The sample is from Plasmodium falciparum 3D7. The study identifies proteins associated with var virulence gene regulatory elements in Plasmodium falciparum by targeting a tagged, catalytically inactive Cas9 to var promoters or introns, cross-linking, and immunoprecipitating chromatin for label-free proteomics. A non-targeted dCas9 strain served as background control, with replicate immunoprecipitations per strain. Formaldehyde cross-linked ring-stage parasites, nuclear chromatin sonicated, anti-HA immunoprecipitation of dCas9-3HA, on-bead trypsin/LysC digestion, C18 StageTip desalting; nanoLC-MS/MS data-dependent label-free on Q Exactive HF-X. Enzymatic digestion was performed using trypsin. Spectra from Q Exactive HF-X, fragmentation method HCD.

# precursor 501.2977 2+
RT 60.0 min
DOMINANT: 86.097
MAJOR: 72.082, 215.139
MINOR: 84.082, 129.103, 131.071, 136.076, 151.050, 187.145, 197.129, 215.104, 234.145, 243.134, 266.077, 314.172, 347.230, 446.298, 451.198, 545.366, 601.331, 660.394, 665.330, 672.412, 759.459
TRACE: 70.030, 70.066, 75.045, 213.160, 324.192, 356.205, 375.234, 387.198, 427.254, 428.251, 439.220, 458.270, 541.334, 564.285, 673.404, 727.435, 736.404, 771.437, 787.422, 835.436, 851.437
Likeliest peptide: ELVDVVLSK
Posterior probability: 0.99
Mods: none | Chemical formula: C45H80N10O15 | Precursor error: +0.4 ppm | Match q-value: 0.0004 | Source protein: Nucleolar GTP-binding protein 1 (PF3D7_0612900, C6KSX2) | Position in protein: 20-28 | Organism: Plasmodium falciparum | Order not fixed by the main ion series: E1-L2, S8-K9
Peak annotations: 234.145: y(2)+, 347.230: y(3)+, 446.298: y(4)+, 545.366: y(5)+, 660.394: y(6)+, 759.459: y(7)+, 243.134: b(2)+, 129.103: y(1)-H2O+, 324.192: b(3)-H2O+, 439.220: b(4)-H2O+, 215.139: a(2)+, 213.160: internal-LV, 215.104: internal-VD, 314.172: internal-VDV, 427.254: internal-LVDV, 72.082: immonium V, 84.082: immonium K-NH3, 86.097: immonium L/I